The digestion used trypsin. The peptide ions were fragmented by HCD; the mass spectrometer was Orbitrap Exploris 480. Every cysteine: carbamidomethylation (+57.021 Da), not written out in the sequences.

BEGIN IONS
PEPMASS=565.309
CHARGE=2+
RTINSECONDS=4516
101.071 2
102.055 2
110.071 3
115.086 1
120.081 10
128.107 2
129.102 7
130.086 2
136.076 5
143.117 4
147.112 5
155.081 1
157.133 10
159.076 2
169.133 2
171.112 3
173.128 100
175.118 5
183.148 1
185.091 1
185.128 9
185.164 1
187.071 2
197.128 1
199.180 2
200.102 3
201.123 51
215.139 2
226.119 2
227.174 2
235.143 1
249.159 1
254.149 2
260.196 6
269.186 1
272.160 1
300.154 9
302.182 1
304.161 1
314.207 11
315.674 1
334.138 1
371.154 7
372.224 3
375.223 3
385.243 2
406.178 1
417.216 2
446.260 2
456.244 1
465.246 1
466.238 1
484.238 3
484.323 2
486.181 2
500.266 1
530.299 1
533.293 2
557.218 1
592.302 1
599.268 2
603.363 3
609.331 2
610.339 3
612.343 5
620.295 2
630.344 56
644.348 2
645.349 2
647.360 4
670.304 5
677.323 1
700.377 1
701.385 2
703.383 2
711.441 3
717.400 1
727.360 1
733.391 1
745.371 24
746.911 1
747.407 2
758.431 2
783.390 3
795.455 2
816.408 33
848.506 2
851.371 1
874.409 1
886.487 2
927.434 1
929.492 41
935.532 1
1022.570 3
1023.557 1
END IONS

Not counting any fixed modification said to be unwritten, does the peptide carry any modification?
Nope.

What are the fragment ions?
| m/z | ion |
|---|---|
| 129.102 | y1-H2O |
| 130.086 | y1-NH3 |
| 147.112 | y1 |
| 157.133 | int LA-CO |
| 159.076 | int SA |
| 173.128 | a2 |
| 185.091 | int PS |
| 185.128 | int LA |
| 187.071 | int AD |
| 199.180 | int IL-CO |
| 201.123 | b2 |
| 227.174 | int IL |
| 260.196 | y2 |
| 300.154 | int LAD |
| 314.207 | b3 |
| 315.674 | y6^2 |
| 371.154 | int ADPS |
| 375.223 | y3 |
| 385.243 | b4 |
| 446.260 | y4 |
| 456.244 | y9-H2O^2 |
| 465.246 | y9^2 |
| 484.238 | int PSADL |
| 500.266 | b5 |
| 533.293 | y5 |
| 630.344 | y6 |
| 727.360 | y7-H2O |
| 745.371 | y7 |
| 816.408 | y8 |
| 929.492 | y9 |

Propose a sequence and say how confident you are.
SILADPSADLK (confidence 99%)

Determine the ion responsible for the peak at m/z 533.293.
m/z 533.293 is y5: the last 5 residues (SADLK), charge 1+.

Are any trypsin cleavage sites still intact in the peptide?
Zero.

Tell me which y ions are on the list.
y1, y2, y3, y4, y5, y6, y7, y8 and y9.